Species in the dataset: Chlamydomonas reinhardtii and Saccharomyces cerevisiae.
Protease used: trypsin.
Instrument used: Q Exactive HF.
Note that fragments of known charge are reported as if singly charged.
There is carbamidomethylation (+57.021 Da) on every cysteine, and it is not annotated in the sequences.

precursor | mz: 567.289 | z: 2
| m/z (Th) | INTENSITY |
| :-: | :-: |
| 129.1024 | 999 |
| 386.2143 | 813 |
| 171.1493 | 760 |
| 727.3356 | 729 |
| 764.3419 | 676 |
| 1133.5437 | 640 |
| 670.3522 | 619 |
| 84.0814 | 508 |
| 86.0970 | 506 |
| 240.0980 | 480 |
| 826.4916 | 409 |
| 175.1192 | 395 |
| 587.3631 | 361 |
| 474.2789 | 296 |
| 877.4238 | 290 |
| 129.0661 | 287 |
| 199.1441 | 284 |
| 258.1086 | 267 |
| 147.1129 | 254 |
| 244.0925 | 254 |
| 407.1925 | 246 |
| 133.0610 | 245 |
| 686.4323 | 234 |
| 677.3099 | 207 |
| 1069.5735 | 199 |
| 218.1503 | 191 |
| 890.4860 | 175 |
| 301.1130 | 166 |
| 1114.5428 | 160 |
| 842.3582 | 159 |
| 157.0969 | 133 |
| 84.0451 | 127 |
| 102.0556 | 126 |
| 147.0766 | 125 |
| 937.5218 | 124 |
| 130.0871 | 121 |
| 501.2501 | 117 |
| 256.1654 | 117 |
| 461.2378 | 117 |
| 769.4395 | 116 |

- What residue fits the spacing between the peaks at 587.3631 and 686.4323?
  The two peaks differ by 99.0692; this matches valine (V), residue mass 99.0684.

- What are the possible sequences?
  DQGM[+15.9949]VINGKR [0.99]

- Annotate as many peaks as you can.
  y1 175.1192 | y4 474.2789 | y5 587.3631 | y6 686.4323 | y8 890.4860 | b2 244.0925 | b3 301.1130 | y8-CH4SO 826.4916 | immonium Q-NH3 84.0451 | immonium K-NH3 84.0814 | immonium L/I 86.0970